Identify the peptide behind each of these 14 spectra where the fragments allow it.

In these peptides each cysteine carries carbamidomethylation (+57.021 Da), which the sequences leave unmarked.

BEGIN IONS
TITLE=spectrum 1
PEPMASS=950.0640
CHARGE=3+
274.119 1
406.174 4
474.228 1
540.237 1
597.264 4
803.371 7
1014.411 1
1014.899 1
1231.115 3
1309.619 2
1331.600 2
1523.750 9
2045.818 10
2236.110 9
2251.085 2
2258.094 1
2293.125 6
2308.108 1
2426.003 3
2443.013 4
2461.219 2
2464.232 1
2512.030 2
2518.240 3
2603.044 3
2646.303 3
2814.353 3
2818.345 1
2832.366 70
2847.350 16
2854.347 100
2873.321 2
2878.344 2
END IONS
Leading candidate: QVCTDINECETGQHNCVPNSVCIN
Probability correct: 60%
Assigned peaks: 406.174 y3+, 803.371 y7+, 1014.411 b17-H2O++, 1014.899 b17-NH3++, 2045.818 b17+, 2426.003 b21-NH3+, 2443.013 b21+, 2603.044 b22+

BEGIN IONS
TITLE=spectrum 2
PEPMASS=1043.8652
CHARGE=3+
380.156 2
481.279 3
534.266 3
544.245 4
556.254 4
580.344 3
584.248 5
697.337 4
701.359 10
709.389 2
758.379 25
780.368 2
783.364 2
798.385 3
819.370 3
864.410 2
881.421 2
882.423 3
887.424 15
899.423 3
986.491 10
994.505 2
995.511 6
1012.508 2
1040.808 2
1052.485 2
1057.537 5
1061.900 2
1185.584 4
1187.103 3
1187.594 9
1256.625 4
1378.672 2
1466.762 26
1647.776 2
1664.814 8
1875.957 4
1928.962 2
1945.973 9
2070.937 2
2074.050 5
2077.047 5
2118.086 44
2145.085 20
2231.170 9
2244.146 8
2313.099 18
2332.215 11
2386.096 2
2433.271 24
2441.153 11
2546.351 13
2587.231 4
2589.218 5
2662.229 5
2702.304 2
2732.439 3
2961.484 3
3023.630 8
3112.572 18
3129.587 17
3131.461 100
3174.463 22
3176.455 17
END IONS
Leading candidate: YSFWLTTIPEQSFQGSP(+15.99)SADTLKAGLIR
Probability correct: 20%
Could also be: YSFWLTTIP(+15.99)EQSFQGSPSADTLKAGLIR [15%]
Assigned peaks (top candidate): 380.156 b3-H2O+, 556.254 a4+, 584.248 b4+, 697.337 b5+, 780.368 b6-H2O+, 798.385 b6+, 881.421 b7-H2O+, 899.423 b7+, 994.505 b8-H2O+, 1012.508 b8+, 2118.086 y20+, 2231.170 y21+, 2332.215 y22+, 2433.271 y23+, 2546.351 y24+, 2732.439 y25+, 3129.587 precursor+

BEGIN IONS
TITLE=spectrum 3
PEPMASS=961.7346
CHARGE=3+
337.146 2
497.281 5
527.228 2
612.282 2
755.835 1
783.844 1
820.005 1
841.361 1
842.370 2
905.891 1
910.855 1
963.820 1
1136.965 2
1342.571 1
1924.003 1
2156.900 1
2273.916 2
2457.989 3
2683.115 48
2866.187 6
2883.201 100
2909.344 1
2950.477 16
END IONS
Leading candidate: EAPGAWDCSVEN(+0.98)GGCEHACNAIPGAPR
Probability correct: 75%
Could also be: EAPGAWDCSVENGGCEHACN(+0.98)AIPGAPR [15%]
Taxon: Homo sapiens
Assigned peaks (top candidate): 337.146 b4-H2O+, 497.281 y5+, 527.228 internal-PGAWD, 612.282 b6+, 783.844 y15++, 841.361 y16++, 905.891 y17++, 2156.900 y20+, 2457.989 y22+, 2683.115 y25+, 2883.201 precursor+

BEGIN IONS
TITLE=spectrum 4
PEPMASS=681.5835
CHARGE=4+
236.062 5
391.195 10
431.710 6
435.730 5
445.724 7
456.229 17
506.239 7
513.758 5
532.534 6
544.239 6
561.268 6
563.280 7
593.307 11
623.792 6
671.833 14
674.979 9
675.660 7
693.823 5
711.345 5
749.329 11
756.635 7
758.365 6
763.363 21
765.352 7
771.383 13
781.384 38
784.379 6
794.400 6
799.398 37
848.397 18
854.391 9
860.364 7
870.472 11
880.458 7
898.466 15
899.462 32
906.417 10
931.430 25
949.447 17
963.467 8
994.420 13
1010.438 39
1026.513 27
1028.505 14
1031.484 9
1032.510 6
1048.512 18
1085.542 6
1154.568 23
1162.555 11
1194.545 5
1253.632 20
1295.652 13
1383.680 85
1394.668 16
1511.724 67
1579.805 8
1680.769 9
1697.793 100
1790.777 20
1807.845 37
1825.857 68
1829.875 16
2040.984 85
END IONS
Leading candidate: EIRPN(+0.98)STVQWEEVCRPWVSGHR
Probability correct: 40%
Assigned peaks: 391.195 b7-H2O++, 456.229 y4+, 513.758 b9++, 544.239 internal-WEEV, 593.307 b5-H2O+, 781.384 b7-H2O+, 799.398 b7+, 870.472 a8+, 880.458 b8-H2O+, 898.466 b8+, 1026.513 b9+, 1048.512 y17-NH3++, 1154.568 y9+, 1253.632 y10+, 1511.724 y12+, 1680.769 y13-NH3+, 1697.793 y13+, 1807.845 y14-H2O+, 1825.857 y14+

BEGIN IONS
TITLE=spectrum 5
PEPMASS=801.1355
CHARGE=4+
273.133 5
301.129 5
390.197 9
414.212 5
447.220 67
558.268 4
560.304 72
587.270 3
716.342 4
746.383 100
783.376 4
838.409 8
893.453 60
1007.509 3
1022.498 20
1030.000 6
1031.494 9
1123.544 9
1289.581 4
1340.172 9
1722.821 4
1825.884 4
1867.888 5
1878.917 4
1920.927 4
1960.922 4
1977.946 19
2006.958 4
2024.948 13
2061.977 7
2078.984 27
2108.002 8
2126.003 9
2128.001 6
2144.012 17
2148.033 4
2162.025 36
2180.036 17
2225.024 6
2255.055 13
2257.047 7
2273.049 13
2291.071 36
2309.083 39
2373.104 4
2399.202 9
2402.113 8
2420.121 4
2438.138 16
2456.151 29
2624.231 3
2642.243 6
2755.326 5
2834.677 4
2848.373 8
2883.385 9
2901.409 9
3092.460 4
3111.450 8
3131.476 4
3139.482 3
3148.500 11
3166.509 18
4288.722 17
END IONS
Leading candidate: NWIQYK(+162.05)EGFGHLSPTGTTEFWLGNEK
Probability correct: 35%
Assigned peaks: 273.133 a2+, 301.129 b2+, 390.197 y3+, 414.212 b3+, 447.220 y4+, 560.304 y5+, 587.270 internal-PTGTTE, 746.383 y6+, 893.453 y7+, 1022.498 y8+, 1031.494 b17-NH3++, 1123.544 y9+, 1722.821 b13+, 1920.927 b15+, 1960.922 b16-NH3+, 1977.946 b16+, 2061.977 b17-NH3+, 2078.984 b17+, 2162.025 b18-H2O+, 2180.036 b18+, 2291.071 b19-H2O+, 2309.083 b19+, 2438.138 b20-H2O+, 2456.151 b20+, 2624.231 b21-H2O+, 2642.243 b21+, 2755.326 b22+, 2883.385 y24-H2O+, 2901.409 y24+

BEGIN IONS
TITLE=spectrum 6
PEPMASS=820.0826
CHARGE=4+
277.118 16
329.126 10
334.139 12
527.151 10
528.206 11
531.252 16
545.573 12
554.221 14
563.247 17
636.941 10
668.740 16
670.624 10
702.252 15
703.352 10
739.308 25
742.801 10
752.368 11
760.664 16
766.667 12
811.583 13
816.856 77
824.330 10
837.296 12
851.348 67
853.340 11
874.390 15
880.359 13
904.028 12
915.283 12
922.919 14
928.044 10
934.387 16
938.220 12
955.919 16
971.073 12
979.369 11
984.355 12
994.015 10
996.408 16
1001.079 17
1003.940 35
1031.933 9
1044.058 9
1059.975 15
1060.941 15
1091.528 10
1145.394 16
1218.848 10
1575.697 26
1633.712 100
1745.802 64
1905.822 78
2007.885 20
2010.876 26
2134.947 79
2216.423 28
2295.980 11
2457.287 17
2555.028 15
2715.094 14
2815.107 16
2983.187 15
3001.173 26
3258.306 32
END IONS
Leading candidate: FQ(+0.98)GQTCEMCQTCLGVCAEHKECVQCR
Probability correct: 85%
Taxon: Homo sapiens
Assigned peaks: 277.118 b2+, 334.139 b3+, 563.247 b5+, 816.856 y13++, 851.348 y6+, 1001.079 y24+++, 1003.940 y16++, 1575.697 y12+, 1745.802 y14+, 1905.822 y15+, 2134.947 y17+, 2555.028 y20+, 2715.094 y21+, 2815.107 b23+, 2983.187 y24-H2O+, 3001.173 y24+

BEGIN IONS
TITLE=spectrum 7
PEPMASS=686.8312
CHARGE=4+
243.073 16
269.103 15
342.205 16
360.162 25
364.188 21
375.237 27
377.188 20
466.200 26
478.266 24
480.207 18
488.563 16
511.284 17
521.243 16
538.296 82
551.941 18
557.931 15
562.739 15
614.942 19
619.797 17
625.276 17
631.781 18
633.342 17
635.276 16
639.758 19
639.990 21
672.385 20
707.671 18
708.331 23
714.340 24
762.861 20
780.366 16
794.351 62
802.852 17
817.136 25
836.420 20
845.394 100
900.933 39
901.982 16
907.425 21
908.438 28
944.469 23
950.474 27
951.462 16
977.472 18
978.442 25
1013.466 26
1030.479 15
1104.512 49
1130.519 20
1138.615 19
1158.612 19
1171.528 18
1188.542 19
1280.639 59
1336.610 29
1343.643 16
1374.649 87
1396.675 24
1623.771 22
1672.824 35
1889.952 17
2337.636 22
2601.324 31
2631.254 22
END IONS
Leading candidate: LYSIHRPCKQCLN(+0.98)EVCFYSLR
Probability correct: 85%
Taxon: Homo sapiens
Assigned peaks: 364.188 b3+, 375.237 y3+, 538.296 y4+, 557.931 b13+++, 633.342 b10-H2O++, 836.420 b13++, 845.394 y6+, 900.933 b14++, 944.469 y7+, 950.474 b15++, 1030.479 b16++, 1171.528 y9-NH3+, 1188.542 y9+, 2631.254 y20+

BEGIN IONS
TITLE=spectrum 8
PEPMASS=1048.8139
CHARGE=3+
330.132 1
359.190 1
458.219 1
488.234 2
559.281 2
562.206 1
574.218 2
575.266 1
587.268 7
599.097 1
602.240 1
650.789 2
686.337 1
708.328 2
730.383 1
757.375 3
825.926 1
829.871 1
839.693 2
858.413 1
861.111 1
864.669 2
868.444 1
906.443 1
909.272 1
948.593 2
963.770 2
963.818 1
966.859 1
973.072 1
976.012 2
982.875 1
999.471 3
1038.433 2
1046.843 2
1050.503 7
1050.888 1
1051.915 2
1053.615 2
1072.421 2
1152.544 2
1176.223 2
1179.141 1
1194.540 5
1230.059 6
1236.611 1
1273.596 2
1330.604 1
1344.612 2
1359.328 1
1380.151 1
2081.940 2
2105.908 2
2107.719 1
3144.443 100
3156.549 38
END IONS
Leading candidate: VSAEAEVAPVSPEVTQEVVEEHCASPEDK + a sodium ion in place of a proton (+21.982 Da) (site open)
Probability correct: 40%
Assigned peaks: 458.219 b5+, 488.234 y4+, 575.266 y5+, 587.268 b6+, 650.789 y11++, 686.337 b7+, 757.375 b8+, 1072.421 y9+, 1194.540 y21++, 1230.059 y22++, 3144.443 precursor+

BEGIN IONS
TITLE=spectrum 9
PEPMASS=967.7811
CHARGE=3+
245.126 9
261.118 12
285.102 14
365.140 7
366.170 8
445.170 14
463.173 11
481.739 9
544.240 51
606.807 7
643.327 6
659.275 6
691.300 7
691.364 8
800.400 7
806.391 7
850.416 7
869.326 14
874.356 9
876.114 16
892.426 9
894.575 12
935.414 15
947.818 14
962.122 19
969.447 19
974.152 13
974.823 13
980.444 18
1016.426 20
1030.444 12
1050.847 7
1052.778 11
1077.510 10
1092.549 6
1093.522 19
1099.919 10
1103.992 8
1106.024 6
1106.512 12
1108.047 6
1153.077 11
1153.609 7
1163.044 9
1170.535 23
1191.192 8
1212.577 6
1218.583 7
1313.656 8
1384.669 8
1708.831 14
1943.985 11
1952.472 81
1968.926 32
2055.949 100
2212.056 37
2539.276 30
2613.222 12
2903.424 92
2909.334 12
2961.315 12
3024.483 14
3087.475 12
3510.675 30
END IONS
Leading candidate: (+26.02)-DFSSVEGVSMEPGTFNVFPCYQLHK
Probability correct: 30%
Assigned peaks: 445.170 b4-H2O+, 463.173 b4+, 544.240 b5-H2O+, 691.300 b6+, 962.122 precursor-NH3+++, 1077.510 y18++, 1092.549 y8+, 1106.024 y19++, 1170.535 y20++, 2613.222 y23+

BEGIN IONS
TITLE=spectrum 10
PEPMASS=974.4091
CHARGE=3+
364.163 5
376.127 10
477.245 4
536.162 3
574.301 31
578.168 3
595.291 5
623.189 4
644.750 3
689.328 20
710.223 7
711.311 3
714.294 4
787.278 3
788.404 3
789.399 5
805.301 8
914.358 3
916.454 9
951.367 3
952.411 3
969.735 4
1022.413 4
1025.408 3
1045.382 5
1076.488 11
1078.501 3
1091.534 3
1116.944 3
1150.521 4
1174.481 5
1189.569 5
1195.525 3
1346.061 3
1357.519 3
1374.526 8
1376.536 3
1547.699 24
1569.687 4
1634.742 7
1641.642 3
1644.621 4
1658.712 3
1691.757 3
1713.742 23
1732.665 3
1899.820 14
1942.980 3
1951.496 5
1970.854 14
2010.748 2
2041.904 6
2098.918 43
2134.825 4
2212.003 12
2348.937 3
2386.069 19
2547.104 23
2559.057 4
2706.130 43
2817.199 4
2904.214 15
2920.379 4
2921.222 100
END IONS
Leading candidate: none found

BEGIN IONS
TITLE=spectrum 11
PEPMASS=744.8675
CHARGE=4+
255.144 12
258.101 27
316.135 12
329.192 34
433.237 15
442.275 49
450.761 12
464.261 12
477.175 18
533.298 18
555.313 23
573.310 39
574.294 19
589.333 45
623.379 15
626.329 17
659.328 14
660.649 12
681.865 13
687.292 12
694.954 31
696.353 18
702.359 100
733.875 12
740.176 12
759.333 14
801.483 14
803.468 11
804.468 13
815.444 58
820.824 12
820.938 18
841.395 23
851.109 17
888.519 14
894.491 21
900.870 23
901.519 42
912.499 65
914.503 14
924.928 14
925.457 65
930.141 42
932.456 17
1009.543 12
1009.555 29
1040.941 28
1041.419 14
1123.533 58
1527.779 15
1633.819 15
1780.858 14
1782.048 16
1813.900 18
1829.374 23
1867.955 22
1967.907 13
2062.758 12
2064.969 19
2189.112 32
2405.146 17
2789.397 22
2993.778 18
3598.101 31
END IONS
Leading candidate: none found

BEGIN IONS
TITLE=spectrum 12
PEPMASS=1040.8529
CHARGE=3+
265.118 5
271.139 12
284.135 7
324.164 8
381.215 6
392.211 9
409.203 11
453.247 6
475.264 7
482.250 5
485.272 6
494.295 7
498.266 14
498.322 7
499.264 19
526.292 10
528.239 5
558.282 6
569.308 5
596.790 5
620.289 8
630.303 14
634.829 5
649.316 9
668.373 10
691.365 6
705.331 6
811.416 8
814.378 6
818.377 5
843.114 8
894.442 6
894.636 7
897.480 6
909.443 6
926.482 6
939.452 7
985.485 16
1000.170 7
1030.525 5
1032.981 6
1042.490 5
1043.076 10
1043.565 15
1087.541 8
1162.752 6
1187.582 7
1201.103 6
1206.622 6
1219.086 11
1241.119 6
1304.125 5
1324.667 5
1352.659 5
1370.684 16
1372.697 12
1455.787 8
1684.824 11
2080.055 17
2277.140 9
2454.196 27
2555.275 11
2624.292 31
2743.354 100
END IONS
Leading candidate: GSRLVSGEPGGAVTIQCHYAPSSVNRHQR
Probability correct: 35%
Assigned peaks: 284.135 b3-NH3+, 499.264 b11++, 634.829 b14++, 649.316 y11-NH3++, 691.365 b15++, 985.485 b19++

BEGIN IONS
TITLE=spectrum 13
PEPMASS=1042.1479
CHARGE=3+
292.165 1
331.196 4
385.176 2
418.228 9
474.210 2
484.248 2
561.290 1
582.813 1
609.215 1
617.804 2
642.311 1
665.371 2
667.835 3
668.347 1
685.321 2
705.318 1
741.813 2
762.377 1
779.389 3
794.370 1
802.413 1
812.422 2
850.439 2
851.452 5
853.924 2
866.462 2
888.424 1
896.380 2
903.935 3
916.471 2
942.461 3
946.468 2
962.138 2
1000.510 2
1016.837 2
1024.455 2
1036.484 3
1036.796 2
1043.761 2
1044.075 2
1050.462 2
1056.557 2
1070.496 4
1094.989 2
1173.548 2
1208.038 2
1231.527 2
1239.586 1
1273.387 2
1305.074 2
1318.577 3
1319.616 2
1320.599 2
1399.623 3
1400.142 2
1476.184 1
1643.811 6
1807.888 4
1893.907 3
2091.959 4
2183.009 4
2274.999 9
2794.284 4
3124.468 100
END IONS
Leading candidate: YKPFSQVPTGEVFYYSCEYN(+0.98)FVSPSK
Probability correct: 85%
Assigned peaks: 292.165 b2+, 331.196 y3+, 418.228 y4+, 617.804 b11++, 762.377 y7-NH3+, 779.389 y7+, 850.439 b7+, 896.380 y14++, 903.935 b15++, 942.461 y8+, 1036.484 precursor-NH3+++, 1231.527 y10+, 1318.577 y11+, 1643.811 b14+, 1893.907 b16+, 2183.009 b18+, 2274.999 y19+, 2794.284 b23+

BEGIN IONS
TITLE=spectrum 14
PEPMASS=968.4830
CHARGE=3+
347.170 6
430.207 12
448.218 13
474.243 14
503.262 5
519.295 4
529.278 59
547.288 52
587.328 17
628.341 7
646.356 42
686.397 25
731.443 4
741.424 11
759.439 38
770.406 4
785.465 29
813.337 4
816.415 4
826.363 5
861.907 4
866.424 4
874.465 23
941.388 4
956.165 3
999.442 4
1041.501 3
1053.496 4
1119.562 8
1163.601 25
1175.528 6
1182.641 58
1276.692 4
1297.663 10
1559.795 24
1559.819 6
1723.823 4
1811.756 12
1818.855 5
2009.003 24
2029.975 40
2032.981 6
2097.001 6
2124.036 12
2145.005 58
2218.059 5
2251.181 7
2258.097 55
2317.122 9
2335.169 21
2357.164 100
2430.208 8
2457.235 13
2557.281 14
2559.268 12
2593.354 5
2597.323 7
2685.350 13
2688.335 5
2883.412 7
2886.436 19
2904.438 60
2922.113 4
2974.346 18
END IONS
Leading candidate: AFQTVVLDPEGDAQIDPNWVVLNQGR, carrying a sodium ion in place of a proton (+21.982 Da) at an undetermined site
Probability correct: 90%
Taxon: Homo sapiens
Assigned peaks: 347.170 b3+, 430.207 b4-H2O+, 448.218 b4+, 474.243 y4+, 519.295 a5+, 529.278 b5-H2O+, 547.288 b5+, 587.328 y5+, 628.341 b6-H2O+, 646.356 b6+, 686.397 y6+, 731.443 a7+, 741.424 b7-H2O+, 759.439 b7+, 785.465 y7+, 874.465 b8+, 1182.641 y10+, 1297.663 y11+, 1818.855 b17+, 2029.975 y18+, 2145.005 y19+, 2218.059 b20+, 2258.097 y20+, 2317.122 b21+, 2357.164 y21+, 2430.208 b22+, 2557.281 y23+, 2685.350 y24+

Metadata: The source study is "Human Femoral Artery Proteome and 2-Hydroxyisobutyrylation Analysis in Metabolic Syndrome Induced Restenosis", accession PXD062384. Species sampled: Homo sapiens. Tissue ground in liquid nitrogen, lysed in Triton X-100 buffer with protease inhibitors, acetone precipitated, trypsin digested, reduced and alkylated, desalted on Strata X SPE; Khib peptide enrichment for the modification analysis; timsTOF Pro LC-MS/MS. Enzyme used for proteolysis: trypsin. Instrument: timsTOF Pro. Peaks come from MaxQuant's processed lists, in which most multiply charged fragments are given as 1+.